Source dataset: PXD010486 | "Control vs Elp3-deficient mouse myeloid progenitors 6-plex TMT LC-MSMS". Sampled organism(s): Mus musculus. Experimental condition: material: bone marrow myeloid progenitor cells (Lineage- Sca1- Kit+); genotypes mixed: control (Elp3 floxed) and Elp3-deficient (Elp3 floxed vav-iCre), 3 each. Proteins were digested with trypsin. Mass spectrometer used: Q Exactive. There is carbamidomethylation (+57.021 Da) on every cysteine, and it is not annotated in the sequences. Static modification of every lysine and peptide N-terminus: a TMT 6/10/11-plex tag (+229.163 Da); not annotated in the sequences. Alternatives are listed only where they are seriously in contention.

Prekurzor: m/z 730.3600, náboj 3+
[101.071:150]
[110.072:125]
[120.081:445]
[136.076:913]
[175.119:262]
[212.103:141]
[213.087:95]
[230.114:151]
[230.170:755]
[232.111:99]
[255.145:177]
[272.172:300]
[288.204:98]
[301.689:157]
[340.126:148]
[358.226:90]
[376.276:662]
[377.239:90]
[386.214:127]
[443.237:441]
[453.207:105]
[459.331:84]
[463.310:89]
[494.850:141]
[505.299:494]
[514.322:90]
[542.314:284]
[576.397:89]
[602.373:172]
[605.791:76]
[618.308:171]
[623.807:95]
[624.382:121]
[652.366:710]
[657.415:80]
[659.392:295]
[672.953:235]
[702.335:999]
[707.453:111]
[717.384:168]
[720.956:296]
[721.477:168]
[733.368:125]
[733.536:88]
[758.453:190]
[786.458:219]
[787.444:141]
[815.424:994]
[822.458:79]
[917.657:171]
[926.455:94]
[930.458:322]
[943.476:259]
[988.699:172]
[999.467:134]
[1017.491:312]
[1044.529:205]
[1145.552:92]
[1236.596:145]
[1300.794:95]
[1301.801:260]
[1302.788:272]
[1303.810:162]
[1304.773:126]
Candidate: FQFYN(deam)SQTQICVGNPR
Reliability: 98%
PTMs: deamidation on N5
Calculated monoisotopic mass: 2188.0574 Da
Precursor error: +0.3 ppm
Matched intensity: 56%
Bonds covered: 13 of 15
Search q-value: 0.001
Source protein: Cathepsin G (Ctsg, P28293)
Protein's organism: Mus musculus
Observed mass: 2188.058 Da
Explained peaks: 101.071 (immonium Q), 120.081 (immonium F), 136.076 (immonium Y), 175.119 (y1), 212.103 (internal NP), 230.114 (internal QT), 230.170 (intact tag), 255.145 (y2-NH3), 272.172 (y2), 377.239 (b1), 386.214 (y3), 443.237 (y4), 505.299 (b2), 652.366 (b3), 702.335 (y6), 815.424 (b4), 926.455 (y8-NH3), 930.458 (b5), 943.476 (y8), 1017.491 (b6), 1044.529 (y9), 1145.552 (b7)